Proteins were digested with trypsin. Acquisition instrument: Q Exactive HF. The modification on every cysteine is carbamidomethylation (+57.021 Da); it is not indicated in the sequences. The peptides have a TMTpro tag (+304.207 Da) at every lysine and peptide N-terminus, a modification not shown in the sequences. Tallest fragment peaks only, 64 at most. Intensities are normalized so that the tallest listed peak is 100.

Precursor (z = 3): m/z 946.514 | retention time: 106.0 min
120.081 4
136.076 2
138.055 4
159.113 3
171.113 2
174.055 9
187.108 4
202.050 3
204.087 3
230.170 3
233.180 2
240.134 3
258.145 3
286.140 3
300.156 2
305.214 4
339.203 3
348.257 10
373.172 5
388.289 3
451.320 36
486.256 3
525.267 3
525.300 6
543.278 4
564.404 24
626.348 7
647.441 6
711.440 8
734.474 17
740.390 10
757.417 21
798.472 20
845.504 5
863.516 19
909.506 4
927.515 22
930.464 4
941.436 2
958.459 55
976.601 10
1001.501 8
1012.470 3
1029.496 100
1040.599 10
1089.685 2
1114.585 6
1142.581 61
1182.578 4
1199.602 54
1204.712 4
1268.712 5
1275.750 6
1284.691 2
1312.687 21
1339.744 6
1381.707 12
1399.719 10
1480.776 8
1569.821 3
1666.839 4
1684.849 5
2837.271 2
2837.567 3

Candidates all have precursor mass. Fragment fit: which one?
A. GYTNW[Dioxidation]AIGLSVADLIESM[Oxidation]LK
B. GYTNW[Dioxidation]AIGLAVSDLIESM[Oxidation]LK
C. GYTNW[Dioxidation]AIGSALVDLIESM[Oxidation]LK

Best fit: A
In terms of matched b and y ions, the counts are 19 for A, 17 for B and 16 for C.

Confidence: high, 90%
Ions assigned:
136.076 imm(Y)
159.113 internal SV-CO
171.113 internal IG
187.108 internal SV
240.134 internal GLS-H2O
258.145 internal GLS
286.140 internal VAD
300.156 internal ADL
305.214 whole tag
373.172 internal SVAD
451.320 y1
525.300 b2
564.404 y2
626.348 b3
647.441 y3-CH4SO
711.440 y3
734.474 y4-CH4SO
740.390 b4
798.472 y4
863.516 y5-CH4SO
909.506 y5-H2O
927.515 y5
930.464 a5
941.436 b5-NH3
958.459 b5
976.601 y6-CH4SO
1001.501 a6
1012.470 b6-NH3
1029.496 b6
1040.599 y6
1089.685 y7-CH4SO
1114.585 a7
1142.581 b7
1182.578 b8-NH3
1199.602 b8
1204.712 y8-CH4SO
1268.712 y8
1275.750 y9-CH4SO
1284.691 a9
1312.687 b9
1339.744 y9
1381.707 b10-H2O
1399.719 b10
1480.776 b11-H2O
1569.821 b12
1666.839 b13-H2O
1684.849 b13